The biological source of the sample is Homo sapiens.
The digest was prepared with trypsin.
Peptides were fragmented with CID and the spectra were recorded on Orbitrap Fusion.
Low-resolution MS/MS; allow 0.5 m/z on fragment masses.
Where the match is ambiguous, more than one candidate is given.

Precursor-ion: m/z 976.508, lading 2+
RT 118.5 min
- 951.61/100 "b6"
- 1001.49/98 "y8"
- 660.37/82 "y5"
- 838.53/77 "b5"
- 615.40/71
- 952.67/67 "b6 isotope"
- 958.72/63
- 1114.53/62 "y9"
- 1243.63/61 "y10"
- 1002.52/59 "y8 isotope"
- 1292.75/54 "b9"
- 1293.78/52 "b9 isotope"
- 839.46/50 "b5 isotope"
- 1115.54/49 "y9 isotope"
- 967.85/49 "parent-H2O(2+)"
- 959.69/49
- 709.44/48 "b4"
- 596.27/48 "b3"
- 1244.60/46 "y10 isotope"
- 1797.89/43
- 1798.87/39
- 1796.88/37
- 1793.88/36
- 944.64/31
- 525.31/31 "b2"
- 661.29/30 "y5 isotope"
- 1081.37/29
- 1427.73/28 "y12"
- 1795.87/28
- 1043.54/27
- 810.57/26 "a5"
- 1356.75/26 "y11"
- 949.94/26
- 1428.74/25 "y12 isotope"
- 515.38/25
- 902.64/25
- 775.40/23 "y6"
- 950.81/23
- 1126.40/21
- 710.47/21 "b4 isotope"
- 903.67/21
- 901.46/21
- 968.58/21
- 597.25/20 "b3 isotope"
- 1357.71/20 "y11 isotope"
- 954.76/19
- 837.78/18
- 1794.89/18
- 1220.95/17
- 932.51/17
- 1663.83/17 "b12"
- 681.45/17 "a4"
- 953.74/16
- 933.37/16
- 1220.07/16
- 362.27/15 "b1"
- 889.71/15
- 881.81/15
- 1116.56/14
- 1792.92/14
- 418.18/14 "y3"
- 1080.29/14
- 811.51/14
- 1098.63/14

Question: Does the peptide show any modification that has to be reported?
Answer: Yes. Present: a TMTpro tag on the N-terminus.

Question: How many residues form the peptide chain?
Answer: The peptide is 14 residues long.

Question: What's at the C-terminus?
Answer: Arginine, R.

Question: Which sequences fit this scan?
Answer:
1. [TMTpro]-GYAIELPEDIEENR, 99%